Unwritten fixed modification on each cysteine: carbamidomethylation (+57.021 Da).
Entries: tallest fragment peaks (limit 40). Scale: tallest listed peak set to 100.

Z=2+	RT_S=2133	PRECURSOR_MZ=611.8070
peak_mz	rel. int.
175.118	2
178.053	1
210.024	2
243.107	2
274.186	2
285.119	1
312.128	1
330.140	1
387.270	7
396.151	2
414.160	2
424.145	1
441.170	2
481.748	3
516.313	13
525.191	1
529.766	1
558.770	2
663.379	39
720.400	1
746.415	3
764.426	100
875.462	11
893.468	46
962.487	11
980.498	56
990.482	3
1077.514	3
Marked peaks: 175.118: y1 +R, 274.186: y2 +V, 387.270: y3 +I, 516.313: y4 +E, 663.379: y5 +F, 764.426: y6 +T, 893.468: y7 +E, 980.498: y8 +S, 243.107: b3 +AGN, 330.140: b4 +S, 746.415: y6-H2O, 875.462: y7-H2O, 962.487: y8-H2O, 481.748: y8-H2O 2+, 1077.514: y9-NH3, 312.128: b4-H2O, 441.170: b5-H2O
Plausible peptides: {"AGNSETFEIVR": "99%"}
Formula: C52H83N15O19
Precursor error: +0.4 ppm
Matched intensity: 95%
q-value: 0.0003
Order taken from the database: A1-N3

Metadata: Digestion: trypsin. Acquisition was done on Q Exactive.